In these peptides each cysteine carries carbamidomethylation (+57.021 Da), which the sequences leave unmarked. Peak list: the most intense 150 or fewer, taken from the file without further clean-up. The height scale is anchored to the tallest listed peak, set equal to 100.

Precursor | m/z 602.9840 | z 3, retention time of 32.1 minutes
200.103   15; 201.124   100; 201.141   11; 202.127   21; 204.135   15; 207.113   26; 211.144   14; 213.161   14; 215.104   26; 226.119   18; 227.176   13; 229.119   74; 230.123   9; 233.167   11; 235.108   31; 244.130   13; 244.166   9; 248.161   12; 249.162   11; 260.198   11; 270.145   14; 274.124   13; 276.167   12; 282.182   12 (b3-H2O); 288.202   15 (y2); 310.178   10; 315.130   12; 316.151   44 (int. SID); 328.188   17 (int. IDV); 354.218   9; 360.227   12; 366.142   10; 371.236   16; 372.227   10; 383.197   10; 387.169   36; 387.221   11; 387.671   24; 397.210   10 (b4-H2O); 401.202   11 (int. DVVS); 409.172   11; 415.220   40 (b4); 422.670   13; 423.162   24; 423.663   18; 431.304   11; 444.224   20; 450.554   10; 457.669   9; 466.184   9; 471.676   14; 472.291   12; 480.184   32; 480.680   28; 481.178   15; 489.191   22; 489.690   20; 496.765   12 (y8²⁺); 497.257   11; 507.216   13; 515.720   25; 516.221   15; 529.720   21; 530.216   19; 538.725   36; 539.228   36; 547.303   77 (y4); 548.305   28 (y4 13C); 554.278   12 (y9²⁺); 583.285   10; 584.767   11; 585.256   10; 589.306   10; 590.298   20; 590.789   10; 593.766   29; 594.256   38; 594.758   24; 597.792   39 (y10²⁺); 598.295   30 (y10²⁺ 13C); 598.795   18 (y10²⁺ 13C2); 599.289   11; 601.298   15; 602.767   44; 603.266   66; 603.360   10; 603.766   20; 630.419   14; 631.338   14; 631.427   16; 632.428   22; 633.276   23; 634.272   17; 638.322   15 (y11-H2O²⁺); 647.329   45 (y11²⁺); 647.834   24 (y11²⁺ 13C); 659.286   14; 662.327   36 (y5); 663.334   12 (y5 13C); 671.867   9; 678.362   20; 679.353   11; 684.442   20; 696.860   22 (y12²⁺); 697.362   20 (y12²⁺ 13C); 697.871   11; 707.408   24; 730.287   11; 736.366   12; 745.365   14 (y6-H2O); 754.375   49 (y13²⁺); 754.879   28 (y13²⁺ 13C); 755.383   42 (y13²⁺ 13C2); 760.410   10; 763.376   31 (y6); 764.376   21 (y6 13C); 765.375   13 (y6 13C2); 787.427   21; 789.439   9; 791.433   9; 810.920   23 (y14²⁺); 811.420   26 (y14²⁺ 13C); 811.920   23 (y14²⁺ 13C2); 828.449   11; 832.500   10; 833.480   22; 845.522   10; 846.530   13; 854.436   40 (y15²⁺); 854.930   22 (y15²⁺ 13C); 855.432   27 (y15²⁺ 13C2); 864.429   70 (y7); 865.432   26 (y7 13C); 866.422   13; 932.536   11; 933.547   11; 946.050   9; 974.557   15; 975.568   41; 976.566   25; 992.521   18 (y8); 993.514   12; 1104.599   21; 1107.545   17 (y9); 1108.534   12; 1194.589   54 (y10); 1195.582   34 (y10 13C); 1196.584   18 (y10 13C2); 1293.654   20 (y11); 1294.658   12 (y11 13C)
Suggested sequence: VSIDVVSDKTTDCVIR (prob. 99%)
PTMs: only the fixed ones
Monoisotopic mass: 1805.9193 Da
Mass error: +6.0 ppm
Observed mass: 1805.930 Da

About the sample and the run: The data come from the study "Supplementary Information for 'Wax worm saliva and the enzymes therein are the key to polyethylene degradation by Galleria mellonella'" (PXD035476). Species sampled: Galleria mellonella. Recorded for this sample: material: saliva; time: larva; medium: beeswax. Digest: trypsin. The instrument used was Q Exactive HF.